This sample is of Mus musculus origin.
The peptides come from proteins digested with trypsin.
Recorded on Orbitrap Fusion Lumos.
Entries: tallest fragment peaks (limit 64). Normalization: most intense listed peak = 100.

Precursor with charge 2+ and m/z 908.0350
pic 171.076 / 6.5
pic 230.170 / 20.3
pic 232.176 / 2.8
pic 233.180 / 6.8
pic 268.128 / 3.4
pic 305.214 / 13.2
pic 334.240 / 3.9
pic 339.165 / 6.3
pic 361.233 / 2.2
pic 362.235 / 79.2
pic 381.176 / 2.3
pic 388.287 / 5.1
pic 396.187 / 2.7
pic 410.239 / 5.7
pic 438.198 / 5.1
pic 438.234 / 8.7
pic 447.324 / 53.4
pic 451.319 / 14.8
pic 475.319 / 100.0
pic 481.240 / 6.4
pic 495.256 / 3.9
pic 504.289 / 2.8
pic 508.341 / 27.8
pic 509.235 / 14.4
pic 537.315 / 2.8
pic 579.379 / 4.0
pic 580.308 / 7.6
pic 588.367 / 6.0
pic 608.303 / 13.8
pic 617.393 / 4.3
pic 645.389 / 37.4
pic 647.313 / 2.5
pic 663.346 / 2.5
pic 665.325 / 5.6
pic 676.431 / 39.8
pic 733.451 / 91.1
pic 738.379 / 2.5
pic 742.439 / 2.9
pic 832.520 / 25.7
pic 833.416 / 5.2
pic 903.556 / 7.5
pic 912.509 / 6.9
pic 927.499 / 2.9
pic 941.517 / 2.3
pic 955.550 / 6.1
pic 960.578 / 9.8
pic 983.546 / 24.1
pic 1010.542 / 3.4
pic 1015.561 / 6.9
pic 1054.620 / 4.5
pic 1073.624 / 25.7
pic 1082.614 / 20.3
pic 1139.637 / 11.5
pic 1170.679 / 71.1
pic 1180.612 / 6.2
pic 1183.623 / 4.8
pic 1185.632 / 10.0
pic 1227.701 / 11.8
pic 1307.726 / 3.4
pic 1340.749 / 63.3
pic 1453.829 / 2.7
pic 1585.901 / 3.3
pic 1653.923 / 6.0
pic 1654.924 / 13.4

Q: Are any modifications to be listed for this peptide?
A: Yes, it is modified: a TMTpro tag on the N-terminus, oxidation on P3, oxidation on P6 and a TMTpro tag on K14.

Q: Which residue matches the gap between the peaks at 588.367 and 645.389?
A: The residue matching the gap of 57.022 is glycine (G), residue mass 57.021.

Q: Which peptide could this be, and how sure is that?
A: [+304.2071]-GLP[+15.9949]GPP[+15.9949]GAVGPAGK[+304.2071]
Probability: 0.90

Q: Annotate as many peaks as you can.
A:
* 171.08 = int(P[+15.9949]G)
* 268.13 = int(P[+15.9949]GP)
* 305.21 = tag ion
* 334.24 = a1
* 339.17 = int(PP[+15.9949]GA)
* 362.24 = b1
* 381.18 = int(P[+15.9949]GPP[+15.9949])
* 438.20 = int(P[+15.9949]GPP[+15.9949]G)
* 438.23 = int(PP[+15.9949]GAV)
* 447.32 = a2
* 451.32 = y1
* 475.32 = b2
* 495.26 = int(PP[+15.9949]GAVG)
* 508.34 = y2
* 509.24 = int(P[+15.9949]GPP[+15.9949]GA)
* 537.32 = y9^2
* 579.38 = y3
* 588.37 = b3
* 617.39 = a4
* 645.39 = b4
* 676.43 = y4
* 733.45 = y5
* 742.44 = b5
* 832.52 = y6
* 903.56 = y7
* 912.51 = b7
* 955.55 = a8
* 960.58 = y8
* 983.55 = b8
* 1054.62 = a9
* 1073.62 = y9
* 1082.61 = b9
* 1139.64 = b10
* 1170.68 = y10
* 1227.70 = y11
* 1307.73 = b12
* 1340.75 = y12
* 1453.83 = y13

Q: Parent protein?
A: Collagen alpha-1(I) chain (Col1a1, P11087), residues 588 to 601.

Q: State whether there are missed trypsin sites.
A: No.

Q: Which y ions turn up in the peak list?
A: y1, y2, y3, y4, y5, y6, y7, y8, y9, y10, y11, y12 and y13.

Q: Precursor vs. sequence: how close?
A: Since the calculated m/z is 908.0346, the error works out to +0.4 ppm.